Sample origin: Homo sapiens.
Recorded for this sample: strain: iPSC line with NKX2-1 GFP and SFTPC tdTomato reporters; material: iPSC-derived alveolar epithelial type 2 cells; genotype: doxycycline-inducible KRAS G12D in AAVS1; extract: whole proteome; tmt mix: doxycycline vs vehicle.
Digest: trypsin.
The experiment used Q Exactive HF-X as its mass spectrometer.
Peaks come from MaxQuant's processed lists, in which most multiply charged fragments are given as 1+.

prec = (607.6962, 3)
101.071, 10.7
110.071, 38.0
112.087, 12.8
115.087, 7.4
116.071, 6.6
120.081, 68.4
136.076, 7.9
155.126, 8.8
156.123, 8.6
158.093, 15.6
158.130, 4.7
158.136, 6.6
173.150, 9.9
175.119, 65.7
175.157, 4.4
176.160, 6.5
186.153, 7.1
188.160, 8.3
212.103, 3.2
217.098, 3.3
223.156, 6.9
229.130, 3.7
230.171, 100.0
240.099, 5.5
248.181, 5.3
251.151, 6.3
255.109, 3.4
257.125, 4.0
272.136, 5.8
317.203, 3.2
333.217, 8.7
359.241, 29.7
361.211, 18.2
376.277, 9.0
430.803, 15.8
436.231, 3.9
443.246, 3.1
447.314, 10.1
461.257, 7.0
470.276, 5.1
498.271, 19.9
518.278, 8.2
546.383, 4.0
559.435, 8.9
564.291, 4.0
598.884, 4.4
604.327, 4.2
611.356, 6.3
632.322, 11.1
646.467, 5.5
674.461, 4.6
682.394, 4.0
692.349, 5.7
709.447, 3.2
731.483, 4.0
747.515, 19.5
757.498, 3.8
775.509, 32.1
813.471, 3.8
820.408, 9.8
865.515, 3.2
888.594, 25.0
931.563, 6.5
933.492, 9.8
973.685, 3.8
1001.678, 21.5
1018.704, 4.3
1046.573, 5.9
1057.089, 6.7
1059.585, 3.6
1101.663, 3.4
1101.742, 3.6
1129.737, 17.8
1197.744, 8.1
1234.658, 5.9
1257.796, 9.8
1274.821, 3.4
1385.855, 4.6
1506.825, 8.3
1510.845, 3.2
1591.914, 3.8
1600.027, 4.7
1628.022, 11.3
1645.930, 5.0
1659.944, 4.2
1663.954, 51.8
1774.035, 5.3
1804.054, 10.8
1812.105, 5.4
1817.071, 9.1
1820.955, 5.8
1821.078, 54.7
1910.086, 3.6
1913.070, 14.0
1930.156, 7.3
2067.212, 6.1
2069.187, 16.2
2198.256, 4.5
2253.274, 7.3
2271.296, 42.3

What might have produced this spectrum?
(+229.16)-K(+229.16)STILQQQFNR (very strong)

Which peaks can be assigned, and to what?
[(101.071, "Imm-Q"), (112.087, "Imm-R-NH3"), (120.081, "Imm-F"), (158.093, "y1-NH3"), (175.119, "y1"), (230.171, "cleaved tag"), (272.136, "y2-NH3"), (436.231, "y3"), (498.271, "internal LQQQ"), (559.435, "a1"), (564.291, "y4"), (646.467, "a2"), (674.461, "b2"), (692.349, "y5"), (747.515, "a3"), (757.498, "b3-H2O"), (775.509, "b3"), (820.408, "y6"), (888.594, "b4"), (933.492, "y7"), (973.685, "a5"), (1001.678, "b5"), (1046.573, "y8"), (1101.742, "a6"), (1129.737, "b6"), (1234.658, "y10"), (1257.796, "b7"), (1385.855, "b8"), (1821.078, "prec")]

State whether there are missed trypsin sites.
No cut occurred after K1, so the count is 1.

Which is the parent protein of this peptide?
Talin-2 (TLN2, Q9Y4G6), residues 431 to 441.

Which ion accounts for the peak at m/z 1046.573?
Ion: y8. m/z: 1046.573. Corresponds to the last 8 residues (ILQQQFNR), charge 1+.

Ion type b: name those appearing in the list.
b2, b3, b4, b5, b6, b7 and b8.